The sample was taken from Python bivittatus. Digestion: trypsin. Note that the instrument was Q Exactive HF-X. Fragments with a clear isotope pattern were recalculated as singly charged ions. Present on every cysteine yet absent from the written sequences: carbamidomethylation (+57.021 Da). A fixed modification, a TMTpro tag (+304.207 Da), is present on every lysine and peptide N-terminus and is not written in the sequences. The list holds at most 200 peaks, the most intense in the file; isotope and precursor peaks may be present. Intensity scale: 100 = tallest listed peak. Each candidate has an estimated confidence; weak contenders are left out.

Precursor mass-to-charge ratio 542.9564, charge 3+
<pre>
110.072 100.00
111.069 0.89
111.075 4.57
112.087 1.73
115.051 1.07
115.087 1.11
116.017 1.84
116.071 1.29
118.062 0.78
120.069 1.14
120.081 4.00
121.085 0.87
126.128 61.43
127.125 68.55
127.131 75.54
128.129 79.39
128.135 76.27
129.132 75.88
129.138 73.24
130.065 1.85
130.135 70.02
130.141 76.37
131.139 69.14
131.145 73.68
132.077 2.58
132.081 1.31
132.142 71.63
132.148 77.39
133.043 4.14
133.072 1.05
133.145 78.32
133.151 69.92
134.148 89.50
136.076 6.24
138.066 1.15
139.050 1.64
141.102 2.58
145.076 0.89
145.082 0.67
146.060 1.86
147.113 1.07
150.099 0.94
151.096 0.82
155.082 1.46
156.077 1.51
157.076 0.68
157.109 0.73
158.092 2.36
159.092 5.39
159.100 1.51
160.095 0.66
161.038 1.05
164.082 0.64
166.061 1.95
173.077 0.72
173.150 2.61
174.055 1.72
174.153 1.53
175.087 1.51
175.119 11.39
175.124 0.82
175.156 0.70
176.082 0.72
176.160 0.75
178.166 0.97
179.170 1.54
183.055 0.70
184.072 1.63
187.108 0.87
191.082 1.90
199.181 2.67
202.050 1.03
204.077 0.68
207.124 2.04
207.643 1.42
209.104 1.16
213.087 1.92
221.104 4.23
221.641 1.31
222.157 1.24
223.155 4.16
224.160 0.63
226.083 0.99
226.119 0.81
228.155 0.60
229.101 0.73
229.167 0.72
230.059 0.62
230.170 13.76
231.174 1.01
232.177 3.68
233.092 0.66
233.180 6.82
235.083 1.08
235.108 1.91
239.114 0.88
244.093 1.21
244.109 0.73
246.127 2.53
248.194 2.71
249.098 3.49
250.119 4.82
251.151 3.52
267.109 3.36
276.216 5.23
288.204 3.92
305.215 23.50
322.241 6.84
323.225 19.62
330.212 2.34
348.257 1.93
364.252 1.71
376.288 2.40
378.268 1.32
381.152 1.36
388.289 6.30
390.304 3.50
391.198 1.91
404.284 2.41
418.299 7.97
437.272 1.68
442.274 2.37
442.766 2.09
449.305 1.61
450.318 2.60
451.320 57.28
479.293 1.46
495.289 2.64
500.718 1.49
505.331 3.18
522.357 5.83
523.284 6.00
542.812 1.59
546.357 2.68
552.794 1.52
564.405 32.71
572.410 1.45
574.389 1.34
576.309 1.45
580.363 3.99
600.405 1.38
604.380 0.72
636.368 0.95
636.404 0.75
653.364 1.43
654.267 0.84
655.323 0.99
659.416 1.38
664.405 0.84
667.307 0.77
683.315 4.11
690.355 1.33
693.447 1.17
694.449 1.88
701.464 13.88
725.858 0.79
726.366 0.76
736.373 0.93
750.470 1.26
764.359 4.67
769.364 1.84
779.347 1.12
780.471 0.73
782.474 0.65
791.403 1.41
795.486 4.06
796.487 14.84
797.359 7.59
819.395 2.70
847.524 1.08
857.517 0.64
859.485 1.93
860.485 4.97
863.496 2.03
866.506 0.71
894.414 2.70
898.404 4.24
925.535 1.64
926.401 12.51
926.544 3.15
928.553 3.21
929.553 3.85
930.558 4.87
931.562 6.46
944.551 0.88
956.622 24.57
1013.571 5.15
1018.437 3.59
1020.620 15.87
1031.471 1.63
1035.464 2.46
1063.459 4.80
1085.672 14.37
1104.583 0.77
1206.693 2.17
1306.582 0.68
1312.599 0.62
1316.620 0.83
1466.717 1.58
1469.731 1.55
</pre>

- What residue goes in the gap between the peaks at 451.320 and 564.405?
  The two peaks differ by 113.085; this matches leucine or isoleucine (L/I), residue mass 113.084.

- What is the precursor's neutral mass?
  From (m/z − 1.00728) × 3 we get 1625.847 Da.

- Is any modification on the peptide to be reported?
  Yes, it is modified: dioxidation on W1.

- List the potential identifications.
  W[+31.9898]CNEHLK - 90%

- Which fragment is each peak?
  110.072 Imm-H
111.075 Imm-H iso1
126.128 tag reporter
127.125 tag reporter
127.131 tag reporter
128.129 tag reporter
128.135 tag reporter
129.132 tag reporter
129.138 tag reporter
130.135 tag reporter
130.141 tag reporter
131.139 tag reporter
131.145 tag reporter
132.142 tag reporter
132.148 tag reporter
133.043 Imm-C(cam)
133.145 tag reporter
133.151 tag reporter
134.148 tag reporter
159.092 Imm-W
160.095 Imm-W iso1
223.155 internal-HL-CO
224.160 internal-HL-CO iso1
226.083 internal-NE-H2O
239.114 internal-EH-CO
244.093 internal-NE
249.098 internal-EH-H2O
251.151 internal-HL
267.109 internal-EH
305.215 tag ion
381.152 internal-NEH
451.320 y_1
495.289 a_1
523.284 b_1
552.794 y_6^2+
564.405 y_2
655.323 a_2
683.315 b_2
701.464 y_3
769.364 a_3
779.347 b_3-H2O
797.359 b_3
898.404 a_4
926.401 b_4
926.544 y_5-H2O
944.551 y_5
1035.464 a_5
1063.459 b_5
1104.583 y_6

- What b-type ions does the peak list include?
  b1, b2, b3, b4 and b5.